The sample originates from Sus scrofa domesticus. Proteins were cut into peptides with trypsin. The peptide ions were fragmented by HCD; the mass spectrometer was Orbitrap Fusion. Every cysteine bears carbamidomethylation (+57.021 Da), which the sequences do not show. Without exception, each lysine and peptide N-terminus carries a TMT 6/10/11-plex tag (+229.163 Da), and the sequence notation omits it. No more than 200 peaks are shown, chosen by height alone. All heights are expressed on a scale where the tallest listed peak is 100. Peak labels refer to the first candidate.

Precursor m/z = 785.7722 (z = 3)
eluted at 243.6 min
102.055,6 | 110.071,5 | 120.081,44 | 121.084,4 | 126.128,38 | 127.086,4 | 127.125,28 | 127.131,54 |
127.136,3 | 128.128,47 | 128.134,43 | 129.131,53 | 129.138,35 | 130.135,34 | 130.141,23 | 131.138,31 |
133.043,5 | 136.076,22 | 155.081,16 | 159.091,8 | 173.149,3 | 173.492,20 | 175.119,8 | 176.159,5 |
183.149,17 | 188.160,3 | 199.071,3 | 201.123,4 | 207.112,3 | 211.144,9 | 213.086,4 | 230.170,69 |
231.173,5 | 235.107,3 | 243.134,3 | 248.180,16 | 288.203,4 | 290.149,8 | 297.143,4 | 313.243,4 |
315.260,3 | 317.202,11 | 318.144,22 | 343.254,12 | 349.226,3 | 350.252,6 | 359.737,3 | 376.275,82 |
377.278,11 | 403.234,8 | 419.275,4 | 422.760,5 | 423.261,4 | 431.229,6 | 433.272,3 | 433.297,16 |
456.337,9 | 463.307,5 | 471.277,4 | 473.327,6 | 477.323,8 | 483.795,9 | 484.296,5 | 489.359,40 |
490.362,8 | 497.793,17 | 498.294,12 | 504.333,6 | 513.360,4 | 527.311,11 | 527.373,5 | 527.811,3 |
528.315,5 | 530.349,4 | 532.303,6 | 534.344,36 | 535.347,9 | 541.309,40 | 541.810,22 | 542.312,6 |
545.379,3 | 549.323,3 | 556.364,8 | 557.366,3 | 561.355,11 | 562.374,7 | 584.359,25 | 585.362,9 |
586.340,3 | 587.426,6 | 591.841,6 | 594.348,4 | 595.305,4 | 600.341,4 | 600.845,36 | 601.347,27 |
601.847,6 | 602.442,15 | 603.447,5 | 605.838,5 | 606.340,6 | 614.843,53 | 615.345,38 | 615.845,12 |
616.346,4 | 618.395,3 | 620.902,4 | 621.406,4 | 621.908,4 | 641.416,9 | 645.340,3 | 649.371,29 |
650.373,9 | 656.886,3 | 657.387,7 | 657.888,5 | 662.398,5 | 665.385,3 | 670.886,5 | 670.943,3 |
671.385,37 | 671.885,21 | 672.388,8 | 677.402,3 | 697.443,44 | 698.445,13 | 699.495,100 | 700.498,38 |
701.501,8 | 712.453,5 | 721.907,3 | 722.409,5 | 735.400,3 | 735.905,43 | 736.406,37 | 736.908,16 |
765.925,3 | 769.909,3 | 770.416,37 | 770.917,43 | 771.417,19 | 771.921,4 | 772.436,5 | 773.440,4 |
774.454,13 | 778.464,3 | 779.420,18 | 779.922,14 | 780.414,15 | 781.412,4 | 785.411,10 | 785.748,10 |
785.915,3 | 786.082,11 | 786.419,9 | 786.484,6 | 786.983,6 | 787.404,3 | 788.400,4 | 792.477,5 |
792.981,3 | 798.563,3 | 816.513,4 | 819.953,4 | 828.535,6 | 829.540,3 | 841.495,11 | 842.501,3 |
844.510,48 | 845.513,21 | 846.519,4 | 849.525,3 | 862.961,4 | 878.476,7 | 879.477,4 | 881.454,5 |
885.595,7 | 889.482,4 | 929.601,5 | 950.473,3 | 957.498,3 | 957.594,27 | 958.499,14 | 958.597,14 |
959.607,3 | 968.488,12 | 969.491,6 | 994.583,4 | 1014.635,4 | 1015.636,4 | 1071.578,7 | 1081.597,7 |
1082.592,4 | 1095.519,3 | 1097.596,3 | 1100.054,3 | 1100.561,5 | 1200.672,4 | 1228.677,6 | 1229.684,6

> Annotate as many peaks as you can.
  120.08 immonium F
  121.08 immonium F 13C
  126.13 tag reporter
  127.13 tag reporter
  127.13 tag reporter
  127.14 tag reporter
  128.13 tag reporter
  128.13 tag reporter
  129.13 tag reporter
  129.14 tag reporter
  130.14 tag reporter
  130.14 tag reporter
  131.14 tag reporter
  136.08 immonium Y
  230.17 tag ion
  231.17 tag ion 13C
  317.20 b1
  318.14 internal-PGY
  376.28 y1
  377.28 y1 13C
  431.23 internal-IPGY
  471.28 b3
  477.32 y2
  528.32 internal-PGIIF
  534.34 y3
  535.35 y3 13C
  556.36 a4
  557.37 a4 13C
  584.36 b4
  585.36 b4 13C
  649.37 y4
  650.37 y4 13C
  697.44 b5
  698.45 b5 13C
  780.41 y5
  781.41 y5 13C
  816.51 a6
  844.51 b6
  845.51 b6 13C
  846.52 b6 13C2
  881.45 y6
  929.60 a7
  950.47 y7-H2O
  957.59 b7
  958.60 b7 13C
  959.61 b7 13C2
  968.49 y7
  969.49 y7 13C

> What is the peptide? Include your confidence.
SPGIIFIPGYISTMN[+0.9840]GTK (confidence 99%)

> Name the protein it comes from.
Palmitoyl-protein thioesterase ABHD10, mitochondrial (A0A8D1CBL3), residues 79 to 96; it is shared, with other genes numbering 7.